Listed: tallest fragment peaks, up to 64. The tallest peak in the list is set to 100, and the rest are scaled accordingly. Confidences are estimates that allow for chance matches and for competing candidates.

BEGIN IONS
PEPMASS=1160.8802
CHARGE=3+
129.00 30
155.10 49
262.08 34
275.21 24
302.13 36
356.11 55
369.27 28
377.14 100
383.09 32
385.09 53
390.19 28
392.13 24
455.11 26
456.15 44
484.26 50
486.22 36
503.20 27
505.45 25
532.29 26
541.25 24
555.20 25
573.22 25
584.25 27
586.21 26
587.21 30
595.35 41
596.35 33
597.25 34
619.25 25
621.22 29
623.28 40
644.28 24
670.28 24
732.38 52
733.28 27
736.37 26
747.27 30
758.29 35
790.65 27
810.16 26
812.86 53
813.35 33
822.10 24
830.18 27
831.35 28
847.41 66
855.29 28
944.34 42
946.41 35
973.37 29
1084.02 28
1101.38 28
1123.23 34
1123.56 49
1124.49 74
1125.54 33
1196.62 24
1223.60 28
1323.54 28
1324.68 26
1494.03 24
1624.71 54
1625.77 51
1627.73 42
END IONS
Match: FNDINGNNVMDPEEPGLPGFTVYLDLNDDKK
Estimated probability: 90%
Formula: C153H230N38O53S
Theoretical neutral mass: 3479.6191 Da
Intensity explained: 42%
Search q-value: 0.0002
Protein: Cna B-type (Tery_3498, Q10YT6)
Measured neutral mass: 3479.619 Da
Peak assignments: 262.08 -> b2, 275.21 -> y2, 377.14 -> b3, 390.19 -> y3, 505.45 -> y4, 586.21 -> b5-H2O, 587.21 -> b5-NH3, 619.25 -> y5, 644.28 -> b6-NH3, 732.38 -> y6, 733.28 -> y6 isotope, 736.37 -> y12 2+, 747.27 -> a7, 758.29 -> b7-NH3, 812.86 -> y14 2+, 847.41 -> y7, 946.41 -> y17 2+, 1101.38 -> b10-H2O, 1123.56 -> y9, 1124.49 -> y20 2+, 1323.54 -> y11, 1324.68 -> y11 isotope, 1624.71 -> y14, 1625.77 -> y14 isotope

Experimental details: This sample is of Trichodesmium erythraeum IMS101 origin. The digesting enzyme was trypsin. For these measurements the instrument was Orbitrap Fusion. The fragment scans are low resolution (about ±0.5 m/z).